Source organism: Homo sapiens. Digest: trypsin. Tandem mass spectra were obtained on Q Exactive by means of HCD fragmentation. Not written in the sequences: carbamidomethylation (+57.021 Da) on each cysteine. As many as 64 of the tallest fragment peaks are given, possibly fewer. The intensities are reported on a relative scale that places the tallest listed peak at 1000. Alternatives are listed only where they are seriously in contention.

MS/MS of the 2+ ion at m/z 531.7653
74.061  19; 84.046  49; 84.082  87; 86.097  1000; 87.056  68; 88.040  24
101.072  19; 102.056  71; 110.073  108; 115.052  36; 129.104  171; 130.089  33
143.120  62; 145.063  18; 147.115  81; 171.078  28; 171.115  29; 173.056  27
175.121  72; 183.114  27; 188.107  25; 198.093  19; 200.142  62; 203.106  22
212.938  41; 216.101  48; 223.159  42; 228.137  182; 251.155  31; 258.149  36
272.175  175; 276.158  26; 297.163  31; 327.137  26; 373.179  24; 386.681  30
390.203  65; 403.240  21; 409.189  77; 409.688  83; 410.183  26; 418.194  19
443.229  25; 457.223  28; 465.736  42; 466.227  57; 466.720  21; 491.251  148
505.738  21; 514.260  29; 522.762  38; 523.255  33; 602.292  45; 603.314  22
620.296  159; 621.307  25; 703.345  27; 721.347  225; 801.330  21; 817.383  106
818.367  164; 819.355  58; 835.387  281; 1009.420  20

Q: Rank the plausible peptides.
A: GGLNTETNEK
Est. probability: 99%

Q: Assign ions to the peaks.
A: immonium T = 74.061, immonium E-H2O = 84.046, immonium K-NH3 = 84.082, immonium L/I = 86.097, a2 = 87.056, immonium E = 102.056, b2 = 115.052, y1-H2O = 129.104, y1-NH3 = 130.089, internal-GL-CO = 143.120, y1 = 147.115, internal-GL = 171.115, internal-NT-CO = 188.107, a3 = 200.142, internal-NT = 216.101, b3 = 228.137, y2-H2O = 258.149, y2 = 276.158, y3-NH3 = 373.179, y3 = 390.203, y7-H2O²⁺ = 409.189, y7-NH3²⁺ = 409.688, y7²⁺ = 418.194, b5 = 443.229, y8-H2O²⁺ = 465.736, y8-NH3²⁺ = 466.227, y4 = 491.251, prec-H2O²⁺ = 522.762, prec-NH3²⁺ = 523.255, y5-H2O = 602.292, y5 = 620.296, y6 = 721.347, y7-H2O = 817.383, y7-NH3 = 818.367, y7 = 835.387